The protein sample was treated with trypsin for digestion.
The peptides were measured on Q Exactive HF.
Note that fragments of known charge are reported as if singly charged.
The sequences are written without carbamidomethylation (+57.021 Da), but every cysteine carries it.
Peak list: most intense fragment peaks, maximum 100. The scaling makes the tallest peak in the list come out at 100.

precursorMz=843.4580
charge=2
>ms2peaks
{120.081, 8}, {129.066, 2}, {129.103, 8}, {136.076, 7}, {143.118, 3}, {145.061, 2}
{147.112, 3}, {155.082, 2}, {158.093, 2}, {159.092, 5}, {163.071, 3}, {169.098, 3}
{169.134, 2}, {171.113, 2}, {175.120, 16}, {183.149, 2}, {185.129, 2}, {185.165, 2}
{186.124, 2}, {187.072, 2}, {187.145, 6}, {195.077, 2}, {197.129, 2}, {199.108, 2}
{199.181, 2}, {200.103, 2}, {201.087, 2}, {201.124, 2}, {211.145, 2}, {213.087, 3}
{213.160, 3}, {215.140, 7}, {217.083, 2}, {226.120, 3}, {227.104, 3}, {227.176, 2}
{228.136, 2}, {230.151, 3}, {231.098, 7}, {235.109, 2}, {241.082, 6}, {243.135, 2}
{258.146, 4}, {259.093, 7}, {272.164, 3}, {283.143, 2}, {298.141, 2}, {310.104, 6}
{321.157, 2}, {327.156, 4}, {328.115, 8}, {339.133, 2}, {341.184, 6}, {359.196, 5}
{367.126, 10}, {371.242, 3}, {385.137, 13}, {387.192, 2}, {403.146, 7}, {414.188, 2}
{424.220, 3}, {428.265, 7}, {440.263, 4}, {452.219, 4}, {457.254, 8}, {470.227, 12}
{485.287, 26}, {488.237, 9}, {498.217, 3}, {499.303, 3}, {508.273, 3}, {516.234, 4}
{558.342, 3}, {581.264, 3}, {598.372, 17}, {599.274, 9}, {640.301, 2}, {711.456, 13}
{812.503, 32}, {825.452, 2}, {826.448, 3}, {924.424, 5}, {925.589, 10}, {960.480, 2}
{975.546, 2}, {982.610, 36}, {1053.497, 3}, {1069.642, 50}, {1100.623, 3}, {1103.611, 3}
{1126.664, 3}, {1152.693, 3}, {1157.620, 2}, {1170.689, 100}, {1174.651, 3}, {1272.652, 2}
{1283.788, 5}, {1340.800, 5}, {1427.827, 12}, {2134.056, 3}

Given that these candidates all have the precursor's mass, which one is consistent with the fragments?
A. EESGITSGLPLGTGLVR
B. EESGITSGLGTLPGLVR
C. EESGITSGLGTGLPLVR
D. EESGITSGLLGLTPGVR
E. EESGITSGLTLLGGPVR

Answer E: EESGITSGLTLLGGPVR.

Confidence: 99%
Assigned peaks: int GI-CO = 143.118; int SG = 145.061; int GP = 155.082; y1-NH3 = 158.093; int PV-CO = 169.134; int GI = 171.113; y1 = 175.120; int IT-CO = 187.145; int PV = 197.129; int LL-CO = 199.181; int IT = 215.140; int ES = 217.083; int LL = 227.176; int LGG = 228.136; a2 = 231.098; b2-H2O = 241.082; int SGI = 258.146; b2 = 259.093; int GIT = 272.164; b3-H2O = 328.115; int SGIT = 359.196; y3 = 371.242; b4-H2O = 385.137; int ESGI = 387.192; b4 = 403.146; y4 = 428.265; y5 = 485.287; a5 = 488.237; b5-H2O = 498.217; b5 = 516.234; y6 = 598.372; b6-H2O = 599.274; y7 = 711.456; y8 = 812.503; y9 = 925.589; y10 = 982.610; y11 = 1069.642; y12 = 1170.689; y13 = 1283.788; y14 = 1340.800; y15 = 1427.827